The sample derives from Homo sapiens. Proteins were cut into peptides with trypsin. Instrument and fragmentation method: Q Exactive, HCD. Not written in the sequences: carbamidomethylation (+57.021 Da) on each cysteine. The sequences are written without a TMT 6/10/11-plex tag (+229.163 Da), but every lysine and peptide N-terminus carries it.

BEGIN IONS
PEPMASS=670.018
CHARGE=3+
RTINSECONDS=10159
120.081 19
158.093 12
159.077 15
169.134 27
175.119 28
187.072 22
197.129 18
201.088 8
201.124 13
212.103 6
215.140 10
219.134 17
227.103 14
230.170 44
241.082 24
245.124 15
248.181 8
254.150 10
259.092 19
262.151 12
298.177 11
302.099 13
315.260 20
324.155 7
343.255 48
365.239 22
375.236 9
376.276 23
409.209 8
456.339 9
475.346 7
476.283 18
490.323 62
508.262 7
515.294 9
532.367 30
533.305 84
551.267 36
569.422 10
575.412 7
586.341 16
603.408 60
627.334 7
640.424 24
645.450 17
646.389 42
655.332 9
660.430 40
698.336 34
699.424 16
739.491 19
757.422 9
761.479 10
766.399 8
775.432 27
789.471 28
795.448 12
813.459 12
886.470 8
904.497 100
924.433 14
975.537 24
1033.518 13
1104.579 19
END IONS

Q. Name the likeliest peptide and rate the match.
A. IFLGEDAEEEIGTLSR
Match confidence: almost certain

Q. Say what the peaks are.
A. 175.119 (y_1 +R); 262.151 (y_2 +S); 375.236 (y_3 +L); 476.283 (y_4 +T); 533.305 (y_5 +G); 646.389 (y_6 +I); 775.432 (y_7 +E); 1033.518 (y_9 +EE); 343.255 (b_1 +I); 490.323 (b_2 +F); 603.408 (b_3 +L); 660.430 (b_4 +G); 789.471 (b_5 +E); 904.497 (b_6 +D); 975.537 (b_7 +A); 1104.579 (b_8 +E); 158.093 (y_1-NH3); 245.124 (y_2-NH3); 515.294 (y_5-H2O); 757.422 (y_7-H2O); 508.262 (y_9-H2O++); 315.260 (a_1); 575.412 (a_3); 761.479 (a_5); 159.077 (int. GT); 187.072 (int. GE); 197.129 (int. TL-H2O); 201.088 (int. AE); 201.124 (int. LS); 215.140 (int. TL); 241.082 (int. EE-H2O); 259.092 (int. EE); 302.099 (int. GED); 120.081 (imm F); 230.170 (whole tag)

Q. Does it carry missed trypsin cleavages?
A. Missed cleavages: none.